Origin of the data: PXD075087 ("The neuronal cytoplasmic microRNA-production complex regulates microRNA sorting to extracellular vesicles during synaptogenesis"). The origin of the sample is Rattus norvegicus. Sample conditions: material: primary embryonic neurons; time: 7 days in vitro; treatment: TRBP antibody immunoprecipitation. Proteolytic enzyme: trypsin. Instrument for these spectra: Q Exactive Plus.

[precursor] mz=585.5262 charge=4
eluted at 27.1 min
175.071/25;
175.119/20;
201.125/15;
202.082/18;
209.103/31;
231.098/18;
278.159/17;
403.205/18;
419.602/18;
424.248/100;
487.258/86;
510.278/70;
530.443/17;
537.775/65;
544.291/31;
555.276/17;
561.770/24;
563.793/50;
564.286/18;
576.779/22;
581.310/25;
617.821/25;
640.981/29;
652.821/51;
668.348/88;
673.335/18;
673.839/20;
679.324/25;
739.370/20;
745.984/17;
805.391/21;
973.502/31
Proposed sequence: SSNSSSVGTEVTETPAHSAPHTR, fairly confident, 90%
Modified residues: none
Calculated monoisotopic mass: 2338.0785 Da
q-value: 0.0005
Labelled peaks:
175.119 → y1
510.278 → y4
581.310 → y5
668.348 → y6
805.391 → y7
403.205 → y7++
973.502 → y9
487.258 → y9++
537.775 → y10++
652.821 → y12++
564.286 → y16+++
175.071 → b2
201.125 → internal VT
202.082 → internal SN
209.103 → internal AH
231.098 → internal TE